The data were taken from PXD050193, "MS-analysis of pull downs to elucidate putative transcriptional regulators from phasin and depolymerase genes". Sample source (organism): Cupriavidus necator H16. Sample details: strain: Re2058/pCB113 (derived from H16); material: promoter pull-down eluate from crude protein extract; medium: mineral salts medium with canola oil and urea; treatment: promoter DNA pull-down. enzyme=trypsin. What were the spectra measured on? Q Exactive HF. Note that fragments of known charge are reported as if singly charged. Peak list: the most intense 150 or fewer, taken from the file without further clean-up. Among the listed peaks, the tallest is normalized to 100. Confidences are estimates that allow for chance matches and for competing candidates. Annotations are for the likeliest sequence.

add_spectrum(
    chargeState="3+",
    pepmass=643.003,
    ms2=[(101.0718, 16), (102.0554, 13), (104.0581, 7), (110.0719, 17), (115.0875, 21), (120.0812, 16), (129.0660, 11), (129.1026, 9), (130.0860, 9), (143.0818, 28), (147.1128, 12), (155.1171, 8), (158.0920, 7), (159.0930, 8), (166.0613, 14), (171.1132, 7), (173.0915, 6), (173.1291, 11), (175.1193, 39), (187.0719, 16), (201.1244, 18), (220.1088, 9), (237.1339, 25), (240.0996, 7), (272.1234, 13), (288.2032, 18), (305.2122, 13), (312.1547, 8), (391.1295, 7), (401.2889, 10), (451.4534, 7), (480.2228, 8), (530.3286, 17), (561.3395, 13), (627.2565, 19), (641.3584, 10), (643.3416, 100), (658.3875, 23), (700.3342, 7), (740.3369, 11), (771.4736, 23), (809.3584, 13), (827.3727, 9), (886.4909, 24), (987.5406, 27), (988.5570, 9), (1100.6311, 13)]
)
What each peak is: y1 175.1193 | y8 987.5406 | b2 237.1339 | y7 886.4909 | y5 658.3875 | y6 771.4736 | b6 627.2565 | int LS 201.1244 | y2 288.2032 | y4 530.3286 | immonium H 110.0719 | int GE 187.0719 | immonium Q 101.0718 | immonium E 102.0554 | y9 1100.6311 | b8-H2O 809.3584 | b7 740.3369 | int LS-CO 173.1291 | y3 401.2889 | y5-NH3 641.3584 | b8 827.3727 | b5 480.2228 | int GGEM[Oxidation] 391.1295 | y1-NH3 158.0920
Sequence: VHGGEM[Oxidation]LSLTDIQEILR - 0.99
PTMs: oxidation on M6
Molecular formula: C82H139N23O28S
Intensity explained: 53%
Protein: Septum site-determining protein MinD (minD, Q0KFI4)
Organism: Cupriavidus necator
Residues the ladder does not order: V1-H2, G3-E5